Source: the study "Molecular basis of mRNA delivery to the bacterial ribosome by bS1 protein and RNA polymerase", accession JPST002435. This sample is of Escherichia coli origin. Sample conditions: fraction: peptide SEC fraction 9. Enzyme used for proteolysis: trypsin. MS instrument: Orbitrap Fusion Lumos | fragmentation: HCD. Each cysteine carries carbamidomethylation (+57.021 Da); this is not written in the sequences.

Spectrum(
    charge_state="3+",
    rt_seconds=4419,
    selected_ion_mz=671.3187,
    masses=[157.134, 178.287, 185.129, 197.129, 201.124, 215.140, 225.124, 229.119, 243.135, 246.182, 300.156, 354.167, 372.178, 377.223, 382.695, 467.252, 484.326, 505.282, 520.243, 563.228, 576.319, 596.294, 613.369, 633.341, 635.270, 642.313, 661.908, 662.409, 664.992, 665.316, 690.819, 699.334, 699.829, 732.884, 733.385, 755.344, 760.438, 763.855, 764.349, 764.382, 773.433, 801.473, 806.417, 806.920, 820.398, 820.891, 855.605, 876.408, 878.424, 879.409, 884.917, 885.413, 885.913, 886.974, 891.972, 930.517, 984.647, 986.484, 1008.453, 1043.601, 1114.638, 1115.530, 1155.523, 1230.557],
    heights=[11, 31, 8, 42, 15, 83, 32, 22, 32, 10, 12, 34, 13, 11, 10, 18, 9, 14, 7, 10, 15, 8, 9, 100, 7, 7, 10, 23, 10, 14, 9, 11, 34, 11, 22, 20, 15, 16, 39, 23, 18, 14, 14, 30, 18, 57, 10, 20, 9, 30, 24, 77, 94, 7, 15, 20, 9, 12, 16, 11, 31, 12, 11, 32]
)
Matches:
  EIELEDKFEN(+0.98)MGAQMVK [confident, 99%]
Modifications: deamidation on N10; Chemical formula: C86H138N20O31S2; Mass error: +3.2 ppm; Taxon: Escherichia coli
Interpreted peaks: 633.34 = y6, 885.91 = y15^2+i, 215.14 = a2, 885.41 = y15^2, 820.89 = y14^2, 764.35 = y13^2, 354.17 = b3-H2O, 699.83 = y12^2, 1230.56 = b10-H2O, 243.14 = b2, 225.12 = b2-H2O, 879.41 = y8, 764.38 = y7, 876.41 = y15-H2O^2, 755.34 = y13-H2O^2, 467.25 = b4-H2O, 1008.45 = y9, 576.32 = y5, 505.28 = y4, 665.32 = precursor-H2O^3, 372.18 = b3, 986.48 = b8-H2O, 1115.53 = b9-H2O, 377.22 = y3, 1155.52 = y10, 382.70 = y7^2, 246.18 = y2, 690.82 = y12-H2O^2, 596.29 = b5-H2O, 520.24 = internal EDKF, 642.31 = y11^2